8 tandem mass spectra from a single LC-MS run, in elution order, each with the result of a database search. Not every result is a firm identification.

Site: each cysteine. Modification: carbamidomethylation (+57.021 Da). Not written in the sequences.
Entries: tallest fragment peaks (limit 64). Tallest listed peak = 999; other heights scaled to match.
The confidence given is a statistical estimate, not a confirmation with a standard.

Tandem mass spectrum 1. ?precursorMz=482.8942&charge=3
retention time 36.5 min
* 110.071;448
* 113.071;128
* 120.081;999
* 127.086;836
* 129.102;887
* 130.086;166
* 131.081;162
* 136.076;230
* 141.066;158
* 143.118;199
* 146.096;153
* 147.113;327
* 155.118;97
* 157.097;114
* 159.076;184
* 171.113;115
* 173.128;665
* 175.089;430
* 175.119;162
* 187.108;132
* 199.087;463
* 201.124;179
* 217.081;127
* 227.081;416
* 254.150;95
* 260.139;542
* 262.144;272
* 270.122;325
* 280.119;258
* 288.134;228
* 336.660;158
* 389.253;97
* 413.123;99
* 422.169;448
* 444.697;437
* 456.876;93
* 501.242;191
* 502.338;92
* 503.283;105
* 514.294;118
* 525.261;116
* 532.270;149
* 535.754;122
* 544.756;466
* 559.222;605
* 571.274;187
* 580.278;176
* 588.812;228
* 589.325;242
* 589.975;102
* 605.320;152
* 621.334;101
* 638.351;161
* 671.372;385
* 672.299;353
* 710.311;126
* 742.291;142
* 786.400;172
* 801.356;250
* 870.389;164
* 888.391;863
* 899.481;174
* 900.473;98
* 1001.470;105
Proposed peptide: GT(-h2o)FASLSELHCDK
Posterior probability: 0.50
Next best: GTFAS(-h2o)LSELHCDK, probability 0.20
The site of the modification is ambiguous.
Precursor neutral mass: 1445.661 Da
Peak identities for the first candidate: y1 = 147.11, y2 = 262.14, y3 = 422.17, y4 = 559.22, y4++ = 280.12, y5++ = 336.66, y6 = 801.36, y7 = 888.39, y7++ = 444.70, y8 = 1001.47, y8++ = 501.24, y9++ = 544.76, y10++ = 580.28, b2 = 141.07, b3 = 288.13, y1-H2O = 129.10, y1-NH3 = 130.09, y7-H2O = 870.39, y9-H2O++ = 535.75, y10-H2O++ = 571.27, b3-H2O = 270.12, a2 = 113.07, a3 = 260.14, int AS-CO = 131.08, int AS = 159.08, int SL-CO = 173.13, int SL = 201.12, int SE = 217.08, int HCD = 413.12, imm. H = 110.07, imm. F = 120.08

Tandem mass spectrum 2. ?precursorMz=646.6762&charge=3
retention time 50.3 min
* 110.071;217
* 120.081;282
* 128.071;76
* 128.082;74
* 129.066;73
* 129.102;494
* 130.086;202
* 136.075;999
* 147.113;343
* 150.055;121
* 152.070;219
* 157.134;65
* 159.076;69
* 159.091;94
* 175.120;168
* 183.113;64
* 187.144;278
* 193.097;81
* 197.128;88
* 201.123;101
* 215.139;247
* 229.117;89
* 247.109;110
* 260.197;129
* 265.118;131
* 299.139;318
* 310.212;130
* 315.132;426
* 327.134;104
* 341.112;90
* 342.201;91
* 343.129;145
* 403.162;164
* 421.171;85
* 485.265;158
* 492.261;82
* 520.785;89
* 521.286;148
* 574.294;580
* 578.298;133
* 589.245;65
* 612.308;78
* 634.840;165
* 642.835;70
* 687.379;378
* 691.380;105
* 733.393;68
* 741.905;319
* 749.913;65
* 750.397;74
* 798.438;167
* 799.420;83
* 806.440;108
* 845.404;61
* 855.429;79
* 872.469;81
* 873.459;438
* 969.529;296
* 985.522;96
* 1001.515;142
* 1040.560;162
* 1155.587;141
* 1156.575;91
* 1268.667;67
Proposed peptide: unidentified
Precursor neutral mass: 1937.007 Da

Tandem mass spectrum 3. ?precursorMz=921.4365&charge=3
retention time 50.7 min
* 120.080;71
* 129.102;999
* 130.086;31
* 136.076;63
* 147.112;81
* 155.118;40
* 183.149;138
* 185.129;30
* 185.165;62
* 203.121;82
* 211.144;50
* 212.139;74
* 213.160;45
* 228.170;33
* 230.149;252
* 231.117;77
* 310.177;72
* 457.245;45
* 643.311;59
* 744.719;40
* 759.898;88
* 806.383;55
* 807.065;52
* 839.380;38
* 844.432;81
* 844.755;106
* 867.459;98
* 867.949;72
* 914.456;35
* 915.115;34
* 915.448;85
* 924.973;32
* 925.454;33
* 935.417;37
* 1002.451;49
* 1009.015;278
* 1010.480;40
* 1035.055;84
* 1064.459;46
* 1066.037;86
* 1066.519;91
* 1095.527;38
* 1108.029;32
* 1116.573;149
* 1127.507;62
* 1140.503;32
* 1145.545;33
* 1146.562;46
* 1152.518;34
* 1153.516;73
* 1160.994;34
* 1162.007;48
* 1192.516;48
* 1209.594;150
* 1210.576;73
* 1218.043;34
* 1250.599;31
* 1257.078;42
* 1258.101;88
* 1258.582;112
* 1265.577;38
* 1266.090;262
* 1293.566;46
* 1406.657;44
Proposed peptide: TKPIW(diox)TRNPDDITQEEYGEFYK
Posterior probability: 0.85
Next best: none found
PTMs: dioxidation on W5 | Explained intensity: 45% | Precursor neutral mass: 2761.288 Da
Peak identities: y1 = 147.11, y2 = 310.18, y3 = 457.25, y5 = 643.31, y6 = 806.38, y7 = 935.42, y8 = 1064.46, y9 = 1192.52, y10 = 1293.57, y11 = 1406.66, y16++ = 1002.45, y18++ = 1162.01, b2 = 230.15, b15++ = 914.46, b19++ = 1153.52, y1-H2O = 129.10, y1-NH3 = 130.09, y20-NH3++ = 1258.58, b2-H2O = 212.14, b20-H2O++ = 1218.04, precursor-H2O+++ = 915.45, imm. F = 120.08, imm. Y = 136.08

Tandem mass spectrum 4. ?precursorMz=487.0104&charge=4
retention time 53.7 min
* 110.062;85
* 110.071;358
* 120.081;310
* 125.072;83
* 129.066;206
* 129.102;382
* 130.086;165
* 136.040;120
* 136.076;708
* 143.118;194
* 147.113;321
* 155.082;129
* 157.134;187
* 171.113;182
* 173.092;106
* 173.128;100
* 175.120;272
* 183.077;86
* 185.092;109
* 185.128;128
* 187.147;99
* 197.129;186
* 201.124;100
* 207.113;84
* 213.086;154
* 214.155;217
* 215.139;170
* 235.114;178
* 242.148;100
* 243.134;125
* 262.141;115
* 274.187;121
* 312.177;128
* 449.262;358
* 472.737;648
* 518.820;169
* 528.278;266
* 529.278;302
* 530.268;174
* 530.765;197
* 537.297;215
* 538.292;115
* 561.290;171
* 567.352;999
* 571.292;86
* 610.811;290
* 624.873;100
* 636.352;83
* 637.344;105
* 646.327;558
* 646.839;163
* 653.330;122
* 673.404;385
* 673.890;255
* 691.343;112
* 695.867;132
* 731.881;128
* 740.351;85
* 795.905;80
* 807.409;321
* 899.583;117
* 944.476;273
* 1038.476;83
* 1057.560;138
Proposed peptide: QILEAVAYLHEN(-nh3)GIVHR
Posterior probability: 0.70
Next best: none found
Precursor neutral mass: 1944.012 Da
Peak identities: y1 = 175.12, y2 = 312.18, y7 = 807.41, y8 = 944.48, y8++ = 472.74, y9 = 1057.56, y9++ = 529.28, y10++ = 610.81, y11++ = 646.33, y12++ = 695.87, y14++ = 795.91, b2 = 242.15, b5-H2O = 537.30, b5-NH3 = 538.29, b6-NH3 = 637.34, a2 = 214.16, imm. H = 110.07, imm. Y = 136.08

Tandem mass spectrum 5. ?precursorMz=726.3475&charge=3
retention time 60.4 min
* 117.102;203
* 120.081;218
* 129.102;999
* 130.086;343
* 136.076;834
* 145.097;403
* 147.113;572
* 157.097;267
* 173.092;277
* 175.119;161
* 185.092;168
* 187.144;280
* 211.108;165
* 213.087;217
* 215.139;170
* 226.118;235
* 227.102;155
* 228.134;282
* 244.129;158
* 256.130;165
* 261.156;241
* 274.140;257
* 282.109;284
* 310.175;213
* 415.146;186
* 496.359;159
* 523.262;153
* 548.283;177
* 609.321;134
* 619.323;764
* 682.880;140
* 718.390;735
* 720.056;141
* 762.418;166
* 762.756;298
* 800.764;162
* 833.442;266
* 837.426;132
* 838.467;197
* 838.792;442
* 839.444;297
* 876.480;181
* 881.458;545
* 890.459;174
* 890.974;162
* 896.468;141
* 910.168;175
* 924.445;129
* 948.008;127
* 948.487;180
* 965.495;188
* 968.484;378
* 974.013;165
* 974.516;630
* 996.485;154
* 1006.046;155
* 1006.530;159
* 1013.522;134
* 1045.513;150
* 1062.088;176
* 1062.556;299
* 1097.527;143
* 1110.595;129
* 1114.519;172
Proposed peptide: unidentified
Precursor neutral mass: 2176.021 Da

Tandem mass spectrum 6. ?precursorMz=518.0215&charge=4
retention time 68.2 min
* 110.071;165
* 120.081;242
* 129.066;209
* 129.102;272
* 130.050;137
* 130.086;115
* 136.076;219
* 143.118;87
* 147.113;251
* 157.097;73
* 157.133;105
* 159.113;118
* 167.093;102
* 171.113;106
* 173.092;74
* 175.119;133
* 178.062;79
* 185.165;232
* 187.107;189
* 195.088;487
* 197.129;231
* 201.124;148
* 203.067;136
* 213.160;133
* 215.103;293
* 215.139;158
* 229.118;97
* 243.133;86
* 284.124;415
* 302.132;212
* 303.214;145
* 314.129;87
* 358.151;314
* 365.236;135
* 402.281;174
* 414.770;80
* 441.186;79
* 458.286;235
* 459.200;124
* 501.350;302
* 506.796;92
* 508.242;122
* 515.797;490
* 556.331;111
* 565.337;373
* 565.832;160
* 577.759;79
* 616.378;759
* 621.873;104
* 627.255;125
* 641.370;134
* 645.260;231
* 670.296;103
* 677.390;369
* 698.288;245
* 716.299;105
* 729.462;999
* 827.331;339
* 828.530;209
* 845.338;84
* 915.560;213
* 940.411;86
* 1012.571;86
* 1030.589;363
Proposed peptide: not identified
Precursor neutral mass: 2068.057 Da

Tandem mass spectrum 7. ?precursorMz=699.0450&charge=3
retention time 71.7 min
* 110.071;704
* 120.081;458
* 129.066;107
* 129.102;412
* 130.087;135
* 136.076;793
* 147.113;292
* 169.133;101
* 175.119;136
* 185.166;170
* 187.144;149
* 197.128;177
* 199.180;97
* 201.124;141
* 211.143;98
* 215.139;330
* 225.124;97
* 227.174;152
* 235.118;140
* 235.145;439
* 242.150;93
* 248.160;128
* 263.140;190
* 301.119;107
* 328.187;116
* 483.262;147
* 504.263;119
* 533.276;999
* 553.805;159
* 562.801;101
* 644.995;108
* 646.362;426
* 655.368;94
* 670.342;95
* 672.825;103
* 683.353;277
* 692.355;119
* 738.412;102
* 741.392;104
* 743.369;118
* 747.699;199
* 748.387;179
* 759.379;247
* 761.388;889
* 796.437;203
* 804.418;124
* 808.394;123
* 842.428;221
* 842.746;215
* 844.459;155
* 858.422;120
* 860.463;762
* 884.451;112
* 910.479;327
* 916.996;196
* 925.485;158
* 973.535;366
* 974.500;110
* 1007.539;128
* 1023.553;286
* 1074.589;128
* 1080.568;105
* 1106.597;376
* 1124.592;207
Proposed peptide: VYSPHVLNLTLVD(-h2o)LP(ox)GMTK
Posterior probability: 0.65
Next best: VYSPHVLNLTLVD(-h2o)LPGM(ox)TK, probability 0.20
The site of the modification is ambiguous.
Precursor neutral mass: 2094.113 Da
Peak identities for the first candidate: y1 = 147.11, y2 = 248.16, y7 = 759.38, y8 = 858.42, y17++ = 917.00, b2 = 263.14, b6 = 683.35, b7 = 796.44, b8 = 910.48, b9 = 1023.55, b10 = 1124.59, b10++ = 562.80, y1-H2O = 129.10, y1-NH3 = 130.09, b10-H2O = 1106.60, b10-H2O++ = 553.81, a2 = 235.15, imm. H = 110.07, imm. Y = 136.08

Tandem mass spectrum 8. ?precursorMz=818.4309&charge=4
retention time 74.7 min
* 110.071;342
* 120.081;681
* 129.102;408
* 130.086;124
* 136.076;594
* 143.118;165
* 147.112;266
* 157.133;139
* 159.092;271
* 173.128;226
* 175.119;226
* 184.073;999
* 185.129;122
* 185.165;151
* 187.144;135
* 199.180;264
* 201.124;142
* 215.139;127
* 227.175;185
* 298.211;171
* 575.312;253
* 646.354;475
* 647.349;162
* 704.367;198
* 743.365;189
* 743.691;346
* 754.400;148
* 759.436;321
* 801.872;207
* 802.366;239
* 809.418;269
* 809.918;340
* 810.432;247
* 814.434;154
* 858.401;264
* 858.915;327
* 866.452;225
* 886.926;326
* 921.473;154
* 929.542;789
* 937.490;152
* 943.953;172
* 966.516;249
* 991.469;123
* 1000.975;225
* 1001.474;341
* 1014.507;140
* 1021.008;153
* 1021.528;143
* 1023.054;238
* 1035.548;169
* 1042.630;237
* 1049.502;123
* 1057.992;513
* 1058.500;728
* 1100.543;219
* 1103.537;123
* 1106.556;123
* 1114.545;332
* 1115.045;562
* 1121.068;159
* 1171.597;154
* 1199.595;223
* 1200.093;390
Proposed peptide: RPWEEGNREDGYLLGLDNLIGILASLAER at M+1
Posterior probability: 0.85
Next best: none found
PTMs: none | Explained intensity: 45% | Precursor neutral mass: 3269.694 Da (M+1 peak)
Peak identities: y1 = 175.12, y5 = 575.31, y6 = 646.35, y7 = 759.44, y9 = 929.54, y10 = 1042.63, b13++ = 801.87, b14++ = 858.40, b15++ = 886.93, b17++ = 1000.98, b18++ = 1057.99, b19++ = 1114.55, b19+++ = 743.37, b21++ = 1199.60, b18-NH3++ = 1049.50, int ILA = 298.21, imm. Y = 136.08, imm. W = 159.09, b17++ M+1 = 1001.47, b18++ M+1 = 1058.50, b19++ M+1 = 1115.05, b21++ M+1 = 1200.09

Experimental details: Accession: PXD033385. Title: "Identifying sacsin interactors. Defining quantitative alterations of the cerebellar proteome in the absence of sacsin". Species in the dataset: Homo sapiens and Mus musculus. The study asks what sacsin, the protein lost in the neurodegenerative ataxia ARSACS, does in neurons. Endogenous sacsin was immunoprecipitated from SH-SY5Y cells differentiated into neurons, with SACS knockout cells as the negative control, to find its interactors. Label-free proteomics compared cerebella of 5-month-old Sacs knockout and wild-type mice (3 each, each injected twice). The sample: strain: C57BL/6; material: cerebellum; genotype: wild type; extract: whole tissue lysate (8 M urea); method: Orbitrap Exploris 480. The sample was digested using trypsin. Fragmentation method: HCD.